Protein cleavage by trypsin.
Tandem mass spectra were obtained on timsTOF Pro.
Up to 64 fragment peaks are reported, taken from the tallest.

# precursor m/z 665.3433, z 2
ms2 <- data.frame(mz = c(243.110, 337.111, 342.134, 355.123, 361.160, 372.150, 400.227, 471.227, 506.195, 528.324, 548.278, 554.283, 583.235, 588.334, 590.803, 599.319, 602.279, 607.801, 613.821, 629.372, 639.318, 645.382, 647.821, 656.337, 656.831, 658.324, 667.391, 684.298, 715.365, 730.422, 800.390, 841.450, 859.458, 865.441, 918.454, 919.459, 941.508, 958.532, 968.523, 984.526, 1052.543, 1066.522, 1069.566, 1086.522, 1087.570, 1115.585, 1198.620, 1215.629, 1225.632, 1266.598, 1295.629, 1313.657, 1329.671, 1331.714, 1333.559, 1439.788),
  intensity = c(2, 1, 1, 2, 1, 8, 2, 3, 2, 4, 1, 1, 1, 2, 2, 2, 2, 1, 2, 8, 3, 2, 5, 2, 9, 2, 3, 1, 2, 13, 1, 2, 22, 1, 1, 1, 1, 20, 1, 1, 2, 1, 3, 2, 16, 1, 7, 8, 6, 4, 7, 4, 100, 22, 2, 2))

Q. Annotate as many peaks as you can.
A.
mz,ion
528.324,y5
629.372,y6 +T
730.422,y7 +T
859.458,y8 +E
958.532,y9 +V
1087.570,y10 +E
1215.629,y11 +Q
243.110,b2 +NQ
372.150,b3 +E
471.227,b4 +V
1086.522,b10
841.450,y8-H2O
941.508,y9-NH3
1069.566,y10-H2O
1198.620,y11-NH3
599.319,y11-H2O++
355.123,b3-NH3
583.235,b5-NH3
656.337,precursor-H2O++
656.831,precursor-NH3++
1329.671,precursor

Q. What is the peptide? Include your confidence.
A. NQEVETTGARPK
P(correct): 99%
Runners-up: none close

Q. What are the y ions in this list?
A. y5, y6, y7, y8, y9, y10 and y11.